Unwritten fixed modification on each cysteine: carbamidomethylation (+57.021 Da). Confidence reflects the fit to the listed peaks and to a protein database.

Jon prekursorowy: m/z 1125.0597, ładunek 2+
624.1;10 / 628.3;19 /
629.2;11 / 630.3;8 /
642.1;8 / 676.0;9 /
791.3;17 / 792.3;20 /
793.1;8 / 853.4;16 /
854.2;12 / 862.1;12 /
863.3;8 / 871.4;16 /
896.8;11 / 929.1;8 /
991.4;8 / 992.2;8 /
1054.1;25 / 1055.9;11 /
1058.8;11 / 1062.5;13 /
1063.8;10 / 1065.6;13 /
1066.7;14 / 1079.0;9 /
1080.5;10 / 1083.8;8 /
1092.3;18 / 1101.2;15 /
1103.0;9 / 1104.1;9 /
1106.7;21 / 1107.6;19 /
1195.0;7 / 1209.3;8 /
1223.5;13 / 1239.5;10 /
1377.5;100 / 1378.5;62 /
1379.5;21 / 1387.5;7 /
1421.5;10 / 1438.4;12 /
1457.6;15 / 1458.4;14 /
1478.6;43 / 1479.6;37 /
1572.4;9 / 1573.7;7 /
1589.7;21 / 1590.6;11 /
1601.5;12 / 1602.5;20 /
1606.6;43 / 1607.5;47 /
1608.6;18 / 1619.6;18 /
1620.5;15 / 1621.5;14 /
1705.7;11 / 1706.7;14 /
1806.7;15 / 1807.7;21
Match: NDVITVQTPAFAESVTEGDVR isolated at M+1 [very likely]
Modified residues: none | Elemental formula: C96H154N26O36 | Calculated mass: 2247.1019 Da | Share of listed intensity explained: 42% | Bond coverage: 8 of 20 | Measured neutral mass: 2248.105 Da (M+1 peak)
Peak annotations: b6 = 642.1, b8-H2O or y16^2+ = 853.4, b8 = 871.4, y9 = 991.4, y10 = 1062.5, y11 = 1209.3, b12-H2O = 1239.5, y13 = 1377.5, y13 iso1 = 1378.5, y14 = 1478.6, y14 iso1 = 1479.6, y15 = 1606.6, y15 iso1 = 1607.5, y16 = 1705.7, y16 iso1 = 1706.7, y17 = 1806.7

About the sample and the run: Proteins were subjected to digestion with trypsin. Fragmentation used: CID. Low-resolution MS/MS; allow 0.5 m/z on fragment masses.